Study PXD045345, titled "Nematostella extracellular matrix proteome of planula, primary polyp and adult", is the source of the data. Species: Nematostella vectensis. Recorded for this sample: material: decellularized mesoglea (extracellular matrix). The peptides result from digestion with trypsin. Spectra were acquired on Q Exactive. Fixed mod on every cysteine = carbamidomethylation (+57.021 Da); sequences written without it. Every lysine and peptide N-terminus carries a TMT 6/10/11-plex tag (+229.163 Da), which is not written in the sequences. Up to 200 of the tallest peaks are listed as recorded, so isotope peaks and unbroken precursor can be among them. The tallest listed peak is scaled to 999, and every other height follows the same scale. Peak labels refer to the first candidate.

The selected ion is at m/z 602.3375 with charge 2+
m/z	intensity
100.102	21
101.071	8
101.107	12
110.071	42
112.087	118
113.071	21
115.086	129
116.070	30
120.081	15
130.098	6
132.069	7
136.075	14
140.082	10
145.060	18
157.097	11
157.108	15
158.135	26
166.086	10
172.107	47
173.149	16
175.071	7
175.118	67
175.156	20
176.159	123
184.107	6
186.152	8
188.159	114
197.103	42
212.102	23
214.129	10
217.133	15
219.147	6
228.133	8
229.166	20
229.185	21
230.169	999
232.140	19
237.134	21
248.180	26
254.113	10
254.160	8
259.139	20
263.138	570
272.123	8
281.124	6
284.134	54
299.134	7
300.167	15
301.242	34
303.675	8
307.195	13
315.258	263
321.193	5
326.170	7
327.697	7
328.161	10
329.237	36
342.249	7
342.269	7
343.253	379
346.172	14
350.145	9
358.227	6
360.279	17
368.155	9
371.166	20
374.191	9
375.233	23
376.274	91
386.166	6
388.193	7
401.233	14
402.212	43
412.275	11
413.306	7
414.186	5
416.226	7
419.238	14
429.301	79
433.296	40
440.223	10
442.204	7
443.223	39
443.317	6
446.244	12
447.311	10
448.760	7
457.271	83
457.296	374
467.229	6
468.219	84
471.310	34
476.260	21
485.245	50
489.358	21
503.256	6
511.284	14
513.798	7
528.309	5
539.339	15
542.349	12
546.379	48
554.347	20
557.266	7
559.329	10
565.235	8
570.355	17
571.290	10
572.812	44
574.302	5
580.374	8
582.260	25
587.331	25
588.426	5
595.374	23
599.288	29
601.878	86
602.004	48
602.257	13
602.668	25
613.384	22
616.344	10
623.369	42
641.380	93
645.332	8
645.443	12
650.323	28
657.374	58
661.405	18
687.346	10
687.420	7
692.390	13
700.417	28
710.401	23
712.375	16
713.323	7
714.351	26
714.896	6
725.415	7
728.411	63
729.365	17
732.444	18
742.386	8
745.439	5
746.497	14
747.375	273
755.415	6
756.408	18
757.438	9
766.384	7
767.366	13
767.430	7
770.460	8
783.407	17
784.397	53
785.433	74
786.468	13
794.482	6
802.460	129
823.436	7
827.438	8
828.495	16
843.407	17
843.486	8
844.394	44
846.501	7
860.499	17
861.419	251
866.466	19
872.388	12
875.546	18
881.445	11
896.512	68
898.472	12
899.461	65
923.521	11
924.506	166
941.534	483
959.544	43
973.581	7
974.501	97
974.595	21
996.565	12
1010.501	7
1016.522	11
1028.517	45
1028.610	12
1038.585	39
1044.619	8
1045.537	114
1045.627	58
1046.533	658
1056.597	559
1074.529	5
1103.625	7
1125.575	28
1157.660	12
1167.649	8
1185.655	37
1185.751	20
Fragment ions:
tag ion: 230.17
y2: 263.14
b7: 941.53
b1: 343.25
b2: 457.30
y7: 747.38
a1: 315.26
y8: 861.42
b7-17: 924.51
immonium R-17: 112.09
b4: 641.38
a2: 429.30
b6: 785.43
b5: 728.41
int PSSGR: 485.25
y8-17: 844.39
y3-17: 402.21
b4-18: 623.37
b8: 1038.59
a5: 700.42
y6: 650.32
b5-18: 710.40
a4: 613.38
y4: 476.26
b3: 554.35
y8-18: 843.41
y7-18: 729.37
immonium F: 120.08
b8-17(2+): 511.28
y3: 419.24
b7-18: 923.52
y1: 166.09
int PSS-18: 254.11
y7(2+): 374.19
a6: 757.44
int PSS: 272.12
int NPS: 299.13
int SSGR: 388.19
int NPS-18: 281.12
int NPSS: 386.17
Ranked matches:
#1 LNPSSGRPF (confident)
Modifications: only the fixed ones
Molecular formula: C51[13C]4H87N14[15N]O15
Monoisotopic mass: 1202.6611 Da
Precursor mass error: -0.5 ppm
Backbone bonds with an ion: 8 of 8
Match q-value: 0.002
Protein's organism: Nematostella vectensis
Precursor neutral mass: 1202.660 Da
Order not shown by the fragments: none